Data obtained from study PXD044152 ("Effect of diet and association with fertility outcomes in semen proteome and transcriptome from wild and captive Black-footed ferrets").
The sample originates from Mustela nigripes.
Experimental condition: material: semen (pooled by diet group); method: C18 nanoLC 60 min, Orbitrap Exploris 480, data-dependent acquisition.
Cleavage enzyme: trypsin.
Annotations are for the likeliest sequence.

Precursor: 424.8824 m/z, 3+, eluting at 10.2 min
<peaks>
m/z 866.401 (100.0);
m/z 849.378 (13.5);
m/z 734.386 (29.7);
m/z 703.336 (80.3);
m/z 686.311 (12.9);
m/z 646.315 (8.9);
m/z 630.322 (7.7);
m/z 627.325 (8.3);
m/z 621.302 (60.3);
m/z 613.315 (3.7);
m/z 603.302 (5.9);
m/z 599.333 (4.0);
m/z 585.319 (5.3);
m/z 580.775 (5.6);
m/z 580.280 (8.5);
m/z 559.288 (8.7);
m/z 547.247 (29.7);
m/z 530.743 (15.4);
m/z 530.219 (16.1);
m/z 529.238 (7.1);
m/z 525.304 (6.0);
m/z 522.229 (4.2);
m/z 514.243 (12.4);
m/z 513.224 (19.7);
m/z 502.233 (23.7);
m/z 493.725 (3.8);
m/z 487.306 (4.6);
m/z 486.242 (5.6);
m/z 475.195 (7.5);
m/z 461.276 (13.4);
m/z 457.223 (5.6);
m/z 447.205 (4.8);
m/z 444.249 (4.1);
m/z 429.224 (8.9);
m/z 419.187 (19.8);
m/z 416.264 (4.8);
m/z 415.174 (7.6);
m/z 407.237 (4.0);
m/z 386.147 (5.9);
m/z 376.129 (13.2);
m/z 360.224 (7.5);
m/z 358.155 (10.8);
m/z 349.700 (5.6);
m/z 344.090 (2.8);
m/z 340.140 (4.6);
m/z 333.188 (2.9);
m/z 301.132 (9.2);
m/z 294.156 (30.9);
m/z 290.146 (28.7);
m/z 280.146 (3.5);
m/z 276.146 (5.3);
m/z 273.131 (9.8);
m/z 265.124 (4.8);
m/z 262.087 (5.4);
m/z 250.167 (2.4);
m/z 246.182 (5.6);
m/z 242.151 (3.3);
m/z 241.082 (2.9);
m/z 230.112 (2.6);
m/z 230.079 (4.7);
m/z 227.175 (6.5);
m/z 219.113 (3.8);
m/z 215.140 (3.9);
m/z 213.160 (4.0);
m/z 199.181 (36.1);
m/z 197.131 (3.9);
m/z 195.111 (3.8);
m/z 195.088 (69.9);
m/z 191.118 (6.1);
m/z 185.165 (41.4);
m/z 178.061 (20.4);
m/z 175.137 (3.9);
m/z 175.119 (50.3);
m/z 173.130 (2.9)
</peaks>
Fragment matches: y1 175.119, y2 290.146, y3 419.187, y4 547.247, y5 646.315, y6 703.336, y7 866.401, y8++ 502.233, y9++ 530.743, y10++ 580.280, b2 213.160, b4 407.237, b6 627.325, y4-H2O 529.238, y4-NH3 530.219, y4-H2O++ 265.124, y6-NH3 686.311, y7-NH3 849.378, y9-NH3++ 522.229, a2 185.165, a6 599.333, int. GH 195.088, int. VGH 294.156, int. HY 301.132, int. GHYG 415.174, int. VGHY 457.223
Plausible peptides: {"LVGHYGVQEDR": 0.99}
Formula: C55H85N17O18; Monoisotopic mass: 1271.6258 Da; Explained intensity: 60%; Bonds covered: 10 of 10; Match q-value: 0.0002; Order taken from the database: none